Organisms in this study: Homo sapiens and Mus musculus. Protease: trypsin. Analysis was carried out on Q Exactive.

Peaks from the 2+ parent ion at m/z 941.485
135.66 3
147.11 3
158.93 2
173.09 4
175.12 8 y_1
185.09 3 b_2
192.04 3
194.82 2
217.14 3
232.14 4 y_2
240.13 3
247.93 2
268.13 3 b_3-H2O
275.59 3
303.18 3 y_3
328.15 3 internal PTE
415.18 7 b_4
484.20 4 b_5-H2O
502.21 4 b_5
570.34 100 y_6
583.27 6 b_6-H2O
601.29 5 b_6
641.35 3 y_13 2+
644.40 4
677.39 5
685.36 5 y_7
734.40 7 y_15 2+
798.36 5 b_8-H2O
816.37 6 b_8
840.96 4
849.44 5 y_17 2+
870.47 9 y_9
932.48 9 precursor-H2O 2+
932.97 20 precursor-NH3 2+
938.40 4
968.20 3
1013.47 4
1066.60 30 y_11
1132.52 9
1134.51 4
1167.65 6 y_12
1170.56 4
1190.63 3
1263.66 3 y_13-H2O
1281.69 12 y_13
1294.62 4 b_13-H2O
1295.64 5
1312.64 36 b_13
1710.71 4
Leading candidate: SPTESVNTPVGKDPGLAGR [99%]
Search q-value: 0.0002; Protein's organism: Homo sapiens; Neutral mass: 1880.955 Da; Order not fixed by the main ion series: S1-P2, T3-E4, P9-V10, G11-K12, P14-L16